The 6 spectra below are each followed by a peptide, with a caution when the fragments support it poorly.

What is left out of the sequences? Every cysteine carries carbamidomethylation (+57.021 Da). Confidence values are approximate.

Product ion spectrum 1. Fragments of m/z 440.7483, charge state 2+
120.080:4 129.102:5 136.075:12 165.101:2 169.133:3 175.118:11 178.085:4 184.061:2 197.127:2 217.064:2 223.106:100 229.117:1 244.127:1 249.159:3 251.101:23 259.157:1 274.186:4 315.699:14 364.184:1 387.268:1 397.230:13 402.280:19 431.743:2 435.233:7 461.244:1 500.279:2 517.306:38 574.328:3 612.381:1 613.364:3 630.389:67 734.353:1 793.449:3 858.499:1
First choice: unknown

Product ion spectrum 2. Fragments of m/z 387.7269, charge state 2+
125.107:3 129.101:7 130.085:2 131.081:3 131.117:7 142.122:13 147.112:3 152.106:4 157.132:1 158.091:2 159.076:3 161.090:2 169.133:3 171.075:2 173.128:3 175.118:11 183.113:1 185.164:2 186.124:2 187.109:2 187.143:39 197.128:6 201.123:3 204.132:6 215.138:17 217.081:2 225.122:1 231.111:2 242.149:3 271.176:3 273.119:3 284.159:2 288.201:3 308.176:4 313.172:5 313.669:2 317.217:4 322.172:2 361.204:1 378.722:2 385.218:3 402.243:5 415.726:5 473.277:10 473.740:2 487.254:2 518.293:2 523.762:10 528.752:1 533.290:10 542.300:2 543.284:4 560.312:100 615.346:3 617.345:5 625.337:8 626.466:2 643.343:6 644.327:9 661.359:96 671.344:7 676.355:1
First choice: ITSANIR
Confidence in the match: 95%
Annotation: 131.081: int(SA-CO), 158.091: y1-NH3, 159.076: int(SA), 175.118: y1, 187.143: a2, 197.128: b2-H2O, 215.138: b2, 271.176: y2-NH3, 273.119: int(SAN), 284.159: b3-H2O, 288.201: y2, 378.722: precursor-H2O^2, 385.218: y3-NH3, 402.243: y3, 473.277: y4, 542.300: y5-H2O, 543.284: y5-NH3, 560.312: y5, 643.343: y6-H2O, 644.327: y6-NH3, 661.359: y6

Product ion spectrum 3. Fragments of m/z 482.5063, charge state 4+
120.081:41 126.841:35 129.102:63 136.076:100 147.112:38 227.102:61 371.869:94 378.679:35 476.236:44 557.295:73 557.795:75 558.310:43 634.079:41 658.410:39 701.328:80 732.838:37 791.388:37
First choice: unknown

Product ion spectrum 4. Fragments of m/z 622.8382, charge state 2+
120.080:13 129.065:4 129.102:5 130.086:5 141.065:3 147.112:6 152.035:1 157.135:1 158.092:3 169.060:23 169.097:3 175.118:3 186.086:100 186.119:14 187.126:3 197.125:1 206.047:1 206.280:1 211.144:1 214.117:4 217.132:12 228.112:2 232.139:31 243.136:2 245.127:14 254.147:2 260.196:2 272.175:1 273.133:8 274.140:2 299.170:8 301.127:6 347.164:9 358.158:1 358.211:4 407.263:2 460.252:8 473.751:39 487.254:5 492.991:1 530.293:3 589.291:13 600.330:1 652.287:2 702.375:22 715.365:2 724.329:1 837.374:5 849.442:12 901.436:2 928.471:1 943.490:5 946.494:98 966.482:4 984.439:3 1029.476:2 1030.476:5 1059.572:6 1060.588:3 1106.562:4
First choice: no confident match

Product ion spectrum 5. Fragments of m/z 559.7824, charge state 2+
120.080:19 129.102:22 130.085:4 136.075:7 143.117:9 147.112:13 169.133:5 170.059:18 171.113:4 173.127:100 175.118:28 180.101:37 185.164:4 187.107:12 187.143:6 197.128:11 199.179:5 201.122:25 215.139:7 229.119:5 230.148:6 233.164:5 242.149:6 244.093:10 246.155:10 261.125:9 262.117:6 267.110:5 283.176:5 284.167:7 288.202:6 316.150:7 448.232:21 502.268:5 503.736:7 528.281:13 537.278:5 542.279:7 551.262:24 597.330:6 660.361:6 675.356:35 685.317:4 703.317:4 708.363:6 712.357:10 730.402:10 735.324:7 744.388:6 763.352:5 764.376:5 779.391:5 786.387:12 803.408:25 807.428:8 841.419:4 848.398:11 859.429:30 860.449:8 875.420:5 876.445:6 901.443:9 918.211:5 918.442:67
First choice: SLDQNLCLR
Confidence in the match: 85%
Annotation: 173.127: a2, 175.118: y1, 201.122: b2, 229.119: int(LD), 244.093: int(DQ), 288.202: y2, 316.150: b3, 448.232: y3, 675.356: y5, 786.387: y6-NH3, 803.408: y6, 918.442: y7

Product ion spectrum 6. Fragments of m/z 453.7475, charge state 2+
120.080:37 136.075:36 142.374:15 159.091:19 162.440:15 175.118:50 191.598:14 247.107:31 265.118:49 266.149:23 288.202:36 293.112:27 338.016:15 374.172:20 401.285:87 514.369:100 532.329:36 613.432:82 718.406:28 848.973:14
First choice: STWMILR
Confidence in the match: 95%
Annotation: 159.091: imm. W, 175.118: y1, 288.202: y2, 401.285: y3, 532.329: y4, 718.406: y5

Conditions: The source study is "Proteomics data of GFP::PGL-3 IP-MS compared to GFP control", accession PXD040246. In terms of species, the sample is from Caenorhabditis elegans. Sample details: material: embryos; treatment: heat stress (26 °C); extract: GFP-Trap immunoprecipitation. The protein sample was treated with trypsin for digestion. Tandem mass spectra were obtained on Orbitrap Exploris 480 by means of HCD fragmentation.